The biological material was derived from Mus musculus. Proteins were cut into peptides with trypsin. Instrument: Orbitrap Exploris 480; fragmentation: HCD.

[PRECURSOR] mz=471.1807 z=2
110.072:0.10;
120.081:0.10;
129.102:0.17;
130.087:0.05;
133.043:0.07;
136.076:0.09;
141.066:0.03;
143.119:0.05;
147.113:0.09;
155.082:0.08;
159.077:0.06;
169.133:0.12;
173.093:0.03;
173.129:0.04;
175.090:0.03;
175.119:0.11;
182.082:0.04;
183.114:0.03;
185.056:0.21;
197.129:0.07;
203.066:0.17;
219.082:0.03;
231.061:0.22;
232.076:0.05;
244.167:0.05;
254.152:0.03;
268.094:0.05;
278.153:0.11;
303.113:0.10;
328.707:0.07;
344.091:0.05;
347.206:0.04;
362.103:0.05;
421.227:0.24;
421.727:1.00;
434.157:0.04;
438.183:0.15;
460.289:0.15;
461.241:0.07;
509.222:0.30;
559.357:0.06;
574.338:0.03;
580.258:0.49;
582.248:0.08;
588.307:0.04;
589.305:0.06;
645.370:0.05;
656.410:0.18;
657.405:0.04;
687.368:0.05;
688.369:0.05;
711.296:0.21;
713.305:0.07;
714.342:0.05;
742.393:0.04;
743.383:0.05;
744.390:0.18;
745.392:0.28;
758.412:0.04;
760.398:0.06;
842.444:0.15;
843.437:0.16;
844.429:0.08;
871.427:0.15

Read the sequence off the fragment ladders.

Precursor m/z 471.1807, charge 2+, neutral mass 940.347 Da.

From a start of water plus a proton (19.018), the y ions read from the C-terminal end:
y1 147.113: +128.095 = K
y2 278.153: +131.040 = M
y3 438.183: +160.030 = C(+57.02)
y4 509.222: +71.039 = A
y5 580.258: +71.036 = A
y6 711.296: +131.038 = M
From the last y ion to the whole peptide (MH+): 230.06 = tentatively D + D

With a proton (1.007) as the starting point, the b ladder from the N-terminus reads:
b2 231.061: +230.054 = tentatively D + D
b3 362.103: +131.042 = M

So far the sequence reads [230.054]MAAC(cam)MK, with masses in place of the unread parts.

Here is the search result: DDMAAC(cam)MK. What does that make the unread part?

The gap of 230.054 is DD, calculated 230.054.
Whole peptide: calculated 940.345 Da, measured 940.347.

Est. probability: 0.99
Fragment ions: [(580.258, "y5"), (509.222, "y4"), (231.061, "b2"), (711.296, "y6"), (203.066, "a2"), (129.102, "y1-H2O"), (438.183, "y3"), (278.153, "y2"), (303.113, "int. AAC(cam)"), (147.113, "y1"), (133.043, "C(cam) immonium"), (362.103, "b3"), (344.091, "b3-H2O"), (130.087, "y1-NH3")]